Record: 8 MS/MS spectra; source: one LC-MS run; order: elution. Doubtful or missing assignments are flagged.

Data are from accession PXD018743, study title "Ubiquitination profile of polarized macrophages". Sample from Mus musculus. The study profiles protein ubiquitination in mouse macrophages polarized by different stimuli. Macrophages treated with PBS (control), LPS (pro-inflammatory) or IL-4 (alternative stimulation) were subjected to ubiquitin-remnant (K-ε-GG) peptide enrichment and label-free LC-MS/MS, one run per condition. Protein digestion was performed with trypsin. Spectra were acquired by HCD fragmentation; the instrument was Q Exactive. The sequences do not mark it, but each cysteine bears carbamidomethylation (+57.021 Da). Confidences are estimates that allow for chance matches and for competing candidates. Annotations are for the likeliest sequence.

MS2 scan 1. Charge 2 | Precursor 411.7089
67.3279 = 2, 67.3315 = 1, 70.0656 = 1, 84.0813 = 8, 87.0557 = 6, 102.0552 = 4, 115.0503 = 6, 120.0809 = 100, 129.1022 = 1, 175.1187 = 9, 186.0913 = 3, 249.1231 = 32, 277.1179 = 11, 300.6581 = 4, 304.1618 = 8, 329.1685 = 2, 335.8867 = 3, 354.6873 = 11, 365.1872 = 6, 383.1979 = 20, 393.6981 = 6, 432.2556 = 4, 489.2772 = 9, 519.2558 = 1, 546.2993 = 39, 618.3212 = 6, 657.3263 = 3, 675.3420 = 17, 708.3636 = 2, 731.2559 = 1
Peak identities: 175.1187 (y1) | 618.3212 (y5) | 675.3420 (y6) | 304.1618 (b3) | 519.2558 (b5) | 300.6581 (y5-H2O^2) | 657.3263 (y6-H2O) | 329.1685 (y6-H2O^2) | 102.0552 (imm(E)) | 120.0809 (imm(F))
ID: FGVQSER
ID confidence: 70%
Alternative assignments: FGVQTDR (confidence 15%); FENGISR (confidence 10%)

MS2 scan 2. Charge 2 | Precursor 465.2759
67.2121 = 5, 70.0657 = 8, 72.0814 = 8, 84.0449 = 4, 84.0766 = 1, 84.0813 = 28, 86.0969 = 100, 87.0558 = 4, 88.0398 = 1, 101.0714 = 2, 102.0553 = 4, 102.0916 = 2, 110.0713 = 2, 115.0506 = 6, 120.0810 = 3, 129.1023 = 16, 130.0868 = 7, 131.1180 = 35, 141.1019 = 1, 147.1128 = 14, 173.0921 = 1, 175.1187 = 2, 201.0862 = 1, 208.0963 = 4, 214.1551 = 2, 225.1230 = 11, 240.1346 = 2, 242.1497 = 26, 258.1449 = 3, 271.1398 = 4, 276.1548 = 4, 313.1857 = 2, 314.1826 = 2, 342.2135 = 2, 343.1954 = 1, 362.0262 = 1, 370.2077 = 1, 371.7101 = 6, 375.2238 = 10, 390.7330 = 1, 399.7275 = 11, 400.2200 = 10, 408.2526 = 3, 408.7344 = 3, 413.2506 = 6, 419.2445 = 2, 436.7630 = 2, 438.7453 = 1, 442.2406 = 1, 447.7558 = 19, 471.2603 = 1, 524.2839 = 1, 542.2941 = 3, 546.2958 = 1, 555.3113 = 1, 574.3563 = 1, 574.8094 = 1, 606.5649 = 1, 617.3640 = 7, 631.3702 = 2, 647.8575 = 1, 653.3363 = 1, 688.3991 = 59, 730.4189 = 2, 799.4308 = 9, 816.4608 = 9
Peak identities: 147.1128 (y1) | 276.1548 (y2) | 375.2238 (y3) | 617.3640 (y4) | 688.3991 (y5) | 816.4608 (y6) | 408.7344 (y6^2) | 242.1497 (b2) | 313.1857 (b3) | 129.1023 (y1-H2O) | 130.0868 (y1-NH3) | 258.1449 (y2-H2O) | 799.4308 (y6-NH3) | 399.7275 (y6-H2O^2) | 400.2200 (y6-NH3^2) | 225.1230 (b2-NH3) | 214.1551 (a2) | 314.1826 (int AK(+114.04)) | 342.2135 (int K(+114.04)V) | 413.2506 (int AK(+114.04)V) | 442.2406 (int QAK(+114.04)) | 542.2941 (int AK(+114.04)VE) | 72.0814 (imm(V)) | 84.0449 (imm(E-H2O)) | 84.0813 (imm(K-NH3)) | 86.0969 (imm(L/I)) | 101.0714 (imm(Q)) | 102.0553 (imm(E))
ID: LQAK(+114.04)VEK
ID confidence: 90%
Alternative assignments: none
Modifications: a diglycine remnant of ubiquitin on K4
Calculated monoisotopic mass: 928.5342 Da
Precursor mass error: +3.3 ppm
From protein: Bridging integrator 3 (Bin3, Q9JI08)
Residues whose order the peaks leave open: none

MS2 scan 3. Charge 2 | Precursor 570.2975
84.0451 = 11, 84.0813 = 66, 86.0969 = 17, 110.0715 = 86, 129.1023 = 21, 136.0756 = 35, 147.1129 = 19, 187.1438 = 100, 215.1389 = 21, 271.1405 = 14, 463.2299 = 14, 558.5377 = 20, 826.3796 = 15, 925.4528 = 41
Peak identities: 147.1129 (y1) | 826.3796 (y5) | 925.4528 (y6) | 463.2299 (y6^2) | 215.1389 (b2) | 129.1023 (y1-H2O) | 187.1438 (a2) | 84.0813 (imm(K-NH3)) | 86.0969 (imm(L/I)) | 136.0756 (imm(Y))
ID: TIVK(+114.04)NCYK
ID confidence: 80%
Alternative assignments: none

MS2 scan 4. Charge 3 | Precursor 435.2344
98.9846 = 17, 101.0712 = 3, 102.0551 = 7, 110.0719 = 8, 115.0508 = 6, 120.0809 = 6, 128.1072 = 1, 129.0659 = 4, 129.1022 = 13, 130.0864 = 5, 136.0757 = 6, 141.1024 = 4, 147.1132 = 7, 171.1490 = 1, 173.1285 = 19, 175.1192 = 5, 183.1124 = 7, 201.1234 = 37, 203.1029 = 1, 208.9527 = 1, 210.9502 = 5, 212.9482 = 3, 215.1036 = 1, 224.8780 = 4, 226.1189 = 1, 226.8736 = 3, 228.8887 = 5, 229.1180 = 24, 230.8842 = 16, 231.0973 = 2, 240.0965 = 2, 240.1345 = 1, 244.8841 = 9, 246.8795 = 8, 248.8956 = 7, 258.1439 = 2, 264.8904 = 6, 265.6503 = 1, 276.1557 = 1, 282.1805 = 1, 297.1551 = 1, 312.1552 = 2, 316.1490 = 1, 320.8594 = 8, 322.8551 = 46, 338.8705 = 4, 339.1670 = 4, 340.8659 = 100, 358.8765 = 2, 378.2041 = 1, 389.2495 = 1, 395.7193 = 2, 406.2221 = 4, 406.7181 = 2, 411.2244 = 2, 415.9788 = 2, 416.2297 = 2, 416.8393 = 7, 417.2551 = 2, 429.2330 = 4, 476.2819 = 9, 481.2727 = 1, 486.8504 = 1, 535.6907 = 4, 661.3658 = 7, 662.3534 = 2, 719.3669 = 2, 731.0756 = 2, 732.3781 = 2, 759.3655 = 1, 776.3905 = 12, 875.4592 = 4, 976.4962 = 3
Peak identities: no assignments
ID: unassigned

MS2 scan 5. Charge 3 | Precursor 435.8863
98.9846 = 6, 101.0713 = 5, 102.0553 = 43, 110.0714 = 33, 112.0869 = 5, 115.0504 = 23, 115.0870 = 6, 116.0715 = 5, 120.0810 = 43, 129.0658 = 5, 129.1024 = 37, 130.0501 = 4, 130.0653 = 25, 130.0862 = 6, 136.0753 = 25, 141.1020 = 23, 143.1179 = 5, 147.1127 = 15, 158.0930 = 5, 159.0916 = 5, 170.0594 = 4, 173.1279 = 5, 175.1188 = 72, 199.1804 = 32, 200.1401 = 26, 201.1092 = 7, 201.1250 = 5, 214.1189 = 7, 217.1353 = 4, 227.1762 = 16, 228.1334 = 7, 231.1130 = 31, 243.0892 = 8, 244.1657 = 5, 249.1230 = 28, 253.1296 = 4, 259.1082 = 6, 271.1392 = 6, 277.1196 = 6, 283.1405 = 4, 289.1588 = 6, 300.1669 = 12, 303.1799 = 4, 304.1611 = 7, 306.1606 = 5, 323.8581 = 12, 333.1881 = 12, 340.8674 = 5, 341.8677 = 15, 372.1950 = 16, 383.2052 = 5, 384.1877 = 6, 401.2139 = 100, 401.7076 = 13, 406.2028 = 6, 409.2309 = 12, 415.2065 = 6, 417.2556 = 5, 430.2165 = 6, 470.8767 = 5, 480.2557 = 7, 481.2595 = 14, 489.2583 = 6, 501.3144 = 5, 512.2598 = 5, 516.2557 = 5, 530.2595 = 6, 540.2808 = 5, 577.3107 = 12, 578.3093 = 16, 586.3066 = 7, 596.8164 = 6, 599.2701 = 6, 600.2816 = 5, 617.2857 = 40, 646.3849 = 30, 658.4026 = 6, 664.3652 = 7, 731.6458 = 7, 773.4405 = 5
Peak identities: 175.1188 (y1) | 304.1611 (y2) | 401.2139 (y3) | 201.1092 (y3^2) | 530.2595 (y4) | 617.2857 (y5) | 430.2165 (y6^2) | 277.1196 (b2) | 158.0930 (y1-NH3) | 383.2052 (y3-H2O) | 384.1877 (y3-NH3) | 599.2701 (y5-H2O) | 259.1082 (b2-H2O) | 372.1950 (b3-H2O) | 102.0553 (a1) | 249.1230 (a2) | 112.0869 (imm(R-NH3)) | 120.0810 (imm(F))
ID: EFLGK(+114.04)SEPER
ID confidence: 98%
Alternative assignments: none
Modifications: a diglycine remnant of ubiquitin on K5
Calculated monoisotopic mass: 1304.6361 Da
Precursor mass error: +0.8 ppm
From protein: Lysophosphatidylserine lipase ABHD12 (Abhd12, Q99LR1)
Residues whose order the peaks leave open: E1-F2, L3-G4

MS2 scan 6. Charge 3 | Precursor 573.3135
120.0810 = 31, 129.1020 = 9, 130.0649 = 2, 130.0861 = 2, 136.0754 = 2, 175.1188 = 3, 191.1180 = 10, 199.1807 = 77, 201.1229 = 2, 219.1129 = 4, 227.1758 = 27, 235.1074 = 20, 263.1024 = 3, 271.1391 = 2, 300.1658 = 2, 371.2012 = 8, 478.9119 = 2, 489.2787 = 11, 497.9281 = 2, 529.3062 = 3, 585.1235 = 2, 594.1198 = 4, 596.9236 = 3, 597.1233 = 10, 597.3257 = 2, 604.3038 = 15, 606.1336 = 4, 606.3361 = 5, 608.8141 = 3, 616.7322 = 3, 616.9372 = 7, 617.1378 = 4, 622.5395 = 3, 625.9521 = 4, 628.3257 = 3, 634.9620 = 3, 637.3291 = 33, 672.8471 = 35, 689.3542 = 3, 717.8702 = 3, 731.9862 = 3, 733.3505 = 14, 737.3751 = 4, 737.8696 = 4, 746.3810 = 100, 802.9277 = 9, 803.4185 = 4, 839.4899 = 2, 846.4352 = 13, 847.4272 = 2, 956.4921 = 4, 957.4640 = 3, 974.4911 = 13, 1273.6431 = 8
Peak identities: 175.1188 (y1) | 846.4352 (y7) | 974.4911 (y8) | 608.8141 (y10^2) | 672.8471 (y11^2) | 746.3810 (y12^2) | 802.9277 (y13^2) | 227.1758 (b2) | 956.4921 (y8-H2O) | 957.4640 (y8-NH3) | 737.3751 (y12-H2O^2) | 737.8696 (y12-NH3^2) | 199.1807 (a2) | 120.0810 (imm(F))
ID: LLFQELQSM(+15.99)NIIPR
ID confidence: 55%
Alternative assignments: none

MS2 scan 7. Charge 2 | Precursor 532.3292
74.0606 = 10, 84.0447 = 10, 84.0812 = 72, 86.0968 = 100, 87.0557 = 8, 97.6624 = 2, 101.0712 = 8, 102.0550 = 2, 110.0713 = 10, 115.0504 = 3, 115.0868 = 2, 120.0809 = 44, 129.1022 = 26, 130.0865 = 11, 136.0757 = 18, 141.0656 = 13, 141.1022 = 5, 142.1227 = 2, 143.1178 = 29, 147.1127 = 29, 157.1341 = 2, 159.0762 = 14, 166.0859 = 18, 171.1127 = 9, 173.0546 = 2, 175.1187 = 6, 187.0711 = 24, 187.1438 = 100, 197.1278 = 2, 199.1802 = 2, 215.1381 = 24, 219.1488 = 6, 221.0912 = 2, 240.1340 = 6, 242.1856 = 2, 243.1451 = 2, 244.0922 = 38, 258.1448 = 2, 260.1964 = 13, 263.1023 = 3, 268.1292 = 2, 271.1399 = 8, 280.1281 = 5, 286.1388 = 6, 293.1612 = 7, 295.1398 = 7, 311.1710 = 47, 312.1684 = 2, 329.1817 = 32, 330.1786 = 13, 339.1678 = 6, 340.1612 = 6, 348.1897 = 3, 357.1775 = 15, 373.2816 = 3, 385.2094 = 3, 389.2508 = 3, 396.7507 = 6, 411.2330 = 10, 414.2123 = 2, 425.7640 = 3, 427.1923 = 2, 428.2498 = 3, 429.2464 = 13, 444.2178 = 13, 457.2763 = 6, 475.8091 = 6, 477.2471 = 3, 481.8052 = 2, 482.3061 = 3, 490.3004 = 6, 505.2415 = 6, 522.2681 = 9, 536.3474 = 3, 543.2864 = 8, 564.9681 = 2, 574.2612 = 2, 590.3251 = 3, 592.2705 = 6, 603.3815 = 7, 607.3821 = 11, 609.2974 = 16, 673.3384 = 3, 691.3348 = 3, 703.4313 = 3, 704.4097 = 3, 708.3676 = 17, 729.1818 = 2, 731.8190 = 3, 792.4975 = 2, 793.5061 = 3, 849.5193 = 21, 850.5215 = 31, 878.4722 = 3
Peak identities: 147.1127 (y1) | 260.1964 (y2) | 373.2816 (y3) | 536.3474 (y4) | 607.3821 (y5) | 849.5193 (y6) | 481.8052 (y7^2) | 215.1381 (b2) | 457.2763 (b3) | 129.1022 (y1-H2O) | 130.0865 (y1-NH3) | 242.1856 (y2-H2O) | 197.1278 (b2-H2O) | 74.0606 (a1) | 187.1438 (a2) | 348.1897 (int AYL) | 477.2471 (int K(+114.04)AY) | 590.3251 (int LK(+114.04)AY) | 84.0812 (imm(K-NH3)) | 86.0968 (imm(L/I)) | 136.0757 (imm(Y))
ID: TLK(+114.04)AYLIK
ID confidence: 98%
Alternative assignments: none
Modifications: a diglycine remnant of ubiquitin on K3
Calculated monoisotopic mass: 1062.6437 Da
Precursor mass error: +0.1 ppm
Residues whose order the peaks leave open: none

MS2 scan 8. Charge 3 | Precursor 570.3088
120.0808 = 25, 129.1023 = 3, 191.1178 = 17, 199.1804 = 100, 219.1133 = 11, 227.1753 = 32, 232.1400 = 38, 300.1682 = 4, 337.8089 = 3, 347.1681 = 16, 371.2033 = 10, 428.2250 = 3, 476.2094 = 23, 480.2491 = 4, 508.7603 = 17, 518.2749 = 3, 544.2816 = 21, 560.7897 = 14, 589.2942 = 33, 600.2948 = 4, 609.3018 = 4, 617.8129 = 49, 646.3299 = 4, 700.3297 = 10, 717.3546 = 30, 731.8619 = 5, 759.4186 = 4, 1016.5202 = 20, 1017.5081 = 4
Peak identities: no assignments
ID: not identified